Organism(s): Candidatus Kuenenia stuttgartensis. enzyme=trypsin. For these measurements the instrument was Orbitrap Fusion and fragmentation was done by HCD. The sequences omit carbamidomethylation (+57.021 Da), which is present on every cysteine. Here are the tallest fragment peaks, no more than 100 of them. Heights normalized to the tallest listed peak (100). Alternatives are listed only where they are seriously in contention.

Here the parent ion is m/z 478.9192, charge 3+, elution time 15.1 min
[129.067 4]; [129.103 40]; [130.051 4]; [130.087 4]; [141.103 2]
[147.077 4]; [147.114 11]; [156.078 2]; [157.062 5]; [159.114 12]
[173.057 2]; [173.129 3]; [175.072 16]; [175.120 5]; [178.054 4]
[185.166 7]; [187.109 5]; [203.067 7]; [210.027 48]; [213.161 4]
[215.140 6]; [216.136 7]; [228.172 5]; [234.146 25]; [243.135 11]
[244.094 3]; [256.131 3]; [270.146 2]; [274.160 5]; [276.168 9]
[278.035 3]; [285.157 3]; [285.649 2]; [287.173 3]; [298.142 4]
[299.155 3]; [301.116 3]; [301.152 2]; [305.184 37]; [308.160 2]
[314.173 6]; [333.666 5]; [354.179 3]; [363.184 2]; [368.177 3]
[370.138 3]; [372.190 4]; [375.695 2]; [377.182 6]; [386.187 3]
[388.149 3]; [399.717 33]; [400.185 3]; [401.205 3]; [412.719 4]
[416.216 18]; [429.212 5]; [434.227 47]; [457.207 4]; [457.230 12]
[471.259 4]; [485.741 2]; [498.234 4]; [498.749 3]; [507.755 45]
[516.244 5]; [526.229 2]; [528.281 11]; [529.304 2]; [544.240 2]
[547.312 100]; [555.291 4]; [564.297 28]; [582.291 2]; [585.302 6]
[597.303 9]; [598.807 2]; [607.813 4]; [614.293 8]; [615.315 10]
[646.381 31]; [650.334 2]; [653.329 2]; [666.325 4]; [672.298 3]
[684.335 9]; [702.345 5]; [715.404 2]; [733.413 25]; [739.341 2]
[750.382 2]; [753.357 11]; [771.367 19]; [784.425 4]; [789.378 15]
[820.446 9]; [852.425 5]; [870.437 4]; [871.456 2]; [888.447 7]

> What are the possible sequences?
VKGDAGSSSVIEASK, 0.99

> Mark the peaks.
* 129.067 = int. AG
* 129.103 = y1-H2O
* 130.087 = y1-NH3
* 147.077 = int. SS-CO
* 147.114 = y1
* 157.062 = int. SS-H2O
* 159.114 = int. SV-CO
* 173.057 = int. GD
* 175.072 = int. SS
* 185.166 = int. VI-CO
* 187.109 = int. SV
* 213.161 = int. VI
* 215.140 = int. IE-CO
* 216.136 = y2-H2O
* 228.172 = b2
* 234.146 = y2
* 243.135 = int. IE
* 244.094 = int. GDA
* 256.131 = b6-NH3^2
* 274.160 = y5^2
* 287.173 = y3-H2O
* 299.155 = b7-H2O^2
* 301.116 = int. GDAG
* 301.152 = int. KGD
* 305.184 = y3
* 308.160 = b7^2
* 314.173 = int. IEA
* 372.190 = int. KGDA
* 386.187 = b9-H2O^2
* 401.205 = int. IEAS
* 416.216 = y4-H2O
* 434.227 = y4
* 471.259 = b5
* 528.281 = b6
* 529.304 = y5-H2O
* 547.312 = y5
* 597.303 = b7-H2O
* 615.315 = b7
* 646.381 = y6
* 684.335 = b8-H2O
* 702.345 = b8
* 715.404 = y7-H2O
* 733.413 = y7
* 771.367 = b9-H2O
* 789.378 = b9
* 820.446 = y8
* 870.437 = b10-H2O
* 888.447 = b10

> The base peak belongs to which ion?
m/z: 547.312 | Ion: y5 | Description: the last 5 residues (IEASK), charge 1+

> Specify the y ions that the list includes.
y1, y2, y3, y4, y5, y6, y7 and y8.

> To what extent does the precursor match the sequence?
The error is -0.3 ppm relative to the theoretical m/z of 478.9193.